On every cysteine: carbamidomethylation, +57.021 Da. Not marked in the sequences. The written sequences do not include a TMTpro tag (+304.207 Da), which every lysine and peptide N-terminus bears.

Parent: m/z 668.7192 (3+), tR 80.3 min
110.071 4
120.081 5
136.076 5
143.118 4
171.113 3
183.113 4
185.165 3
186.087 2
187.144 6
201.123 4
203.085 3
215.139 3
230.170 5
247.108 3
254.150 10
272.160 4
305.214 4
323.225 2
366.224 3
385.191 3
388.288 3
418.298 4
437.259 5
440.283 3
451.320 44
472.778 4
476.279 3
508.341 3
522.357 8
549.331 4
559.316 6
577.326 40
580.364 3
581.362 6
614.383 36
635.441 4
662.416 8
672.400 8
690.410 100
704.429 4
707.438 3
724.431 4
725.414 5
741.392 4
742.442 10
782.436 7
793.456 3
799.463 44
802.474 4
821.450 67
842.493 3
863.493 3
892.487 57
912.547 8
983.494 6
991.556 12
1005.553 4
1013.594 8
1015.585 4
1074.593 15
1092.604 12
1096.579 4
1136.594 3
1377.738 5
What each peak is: 690.410 [b4] | 821.450 [b5] | 892.487 [b6] | 451.320 [y1] | 799.463 [y4] | 577.326 [b3] | 614.383 [y2] | 1074.593 [b8-H2O] | 1092.604 [b8] | 991.556 [b7] | 254.150 [int(AVT-H2O)] | 742.442 [y3] | 912.547 [y5] | 662.416 [a4] | 672.400 [b4-H2O] | 1013.594 [y6] | 782.436 [y4-NH3] | 559.316 [b3-H2O] | 187.144 [int(TL-CO)] | 136.076 [Y immonium] | 725.414 [y3-NH3] | 305.214 [tag ion] | 183.113 [int(VT-H2O)] | 724.431 [y3-H2O] | 143.118 [int(AV-CO)] | 549.331 [a3] | 272.160 [int(AVT)] | 201.123 [int(VT)] | 476.279 [b2] | 215.139 [int(TL)] | 793.456 [a5] | 203.085 [int(MA)] | 171.113 [int(AV)] | 186.087 [int(GQ)]
Interpretation: GNTLMAVTLGQYK
Assignment confidence: 99%
Modifications: only the fixed ones | Elemental formula: C77[13C]14H152N18[15N]4O25S | Calculated mass: 2003.1371 Da | Precursor error: -0.7 ppm | Matched intensity: 82% | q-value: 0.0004 | Taxon: Rattus norvegicus | Stretches of unproven order: G1-N2

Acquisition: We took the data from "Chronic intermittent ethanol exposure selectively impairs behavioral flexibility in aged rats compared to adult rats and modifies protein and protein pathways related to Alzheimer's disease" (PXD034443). Material from Rattus norvegicus was analysed. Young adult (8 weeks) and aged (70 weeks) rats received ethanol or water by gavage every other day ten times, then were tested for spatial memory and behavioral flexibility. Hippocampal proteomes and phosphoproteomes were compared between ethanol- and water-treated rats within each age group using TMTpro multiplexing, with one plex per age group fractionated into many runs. The sample was digested using trypsin. Instrument | Q Exactive HF.